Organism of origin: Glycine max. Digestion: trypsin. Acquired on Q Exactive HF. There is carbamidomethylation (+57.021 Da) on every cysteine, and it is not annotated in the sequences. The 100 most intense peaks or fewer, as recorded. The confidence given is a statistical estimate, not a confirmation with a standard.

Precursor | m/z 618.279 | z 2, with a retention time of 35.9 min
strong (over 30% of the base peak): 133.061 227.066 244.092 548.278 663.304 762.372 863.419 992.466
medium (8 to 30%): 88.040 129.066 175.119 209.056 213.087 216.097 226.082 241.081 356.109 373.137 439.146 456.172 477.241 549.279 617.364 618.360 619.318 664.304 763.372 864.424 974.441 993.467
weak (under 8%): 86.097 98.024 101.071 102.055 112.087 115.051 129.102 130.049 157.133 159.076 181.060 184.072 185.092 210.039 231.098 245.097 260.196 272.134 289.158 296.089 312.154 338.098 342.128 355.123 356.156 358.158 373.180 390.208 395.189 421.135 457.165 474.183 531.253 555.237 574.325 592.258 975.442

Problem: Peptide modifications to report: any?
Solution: No modifications to list.

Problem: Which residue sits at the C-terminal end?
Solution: Arginine, written R.

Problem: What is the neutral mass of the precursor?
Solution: 1234.543 Da, calculated as (m/z − 1.00728) × 2.

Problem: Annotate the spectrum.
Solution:
| m/z | ion |
|---|---|
| 175.12 | y1 |
| 289.16 | y2 |
| 390.21 | y3 |
| 477.24 | y4 |
| 548.28 | y5 |
| 663.30 | y6 |
| 762.37 | y7 |
| 863.42 | y8 |
| 992.47 | y9 |
| 244.09 | b2 |
| 373.14 | b3 |
| 474.18 | b4 |
| 272.13 | y2-NH3 |
| 373.18 | y3-NH3 |
| 531.25 | y5-NH3 |
| 226.08 | b2-H2O |
| 227.07 | b2-NH3 |
| 355.12 | b3-H2O |
| 356.11 | b3-NH3 |
| 456.17 | b4-H2O |
| 555.24 | b5-H2O |
| 88.04 | a1 |
| 216.10 | a2 |
| 159.08 | internal AS |
| 213.09 | internal ET-H2O |
| 231.10 | internal ET |
| 101.07 | imm(Q) |
| 102.06 | imm(E) |
| 112.09 | imm(R-NH3) |
| 245.10 | b2+i |
| 549.28 | y5+i |
| 664.30 | y6+i |
| 763.37 | y7+i |
| 864.42 | y8+i |
| 993.47 | y9+i |

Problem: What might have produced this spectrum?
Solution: DQETVDASTNR
Assignment confidence: very high, 99%

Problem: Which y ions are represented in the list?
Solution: y1, y2, y3, y4, y5, y6, y7, y8 and y9.

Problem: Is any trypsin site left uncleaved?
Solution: No, none.

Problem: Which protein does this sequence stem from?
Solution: Inositol-1-monophosphatase (LOC100799849, I1L008), residues 169 to 179 (shared; other genes: 1).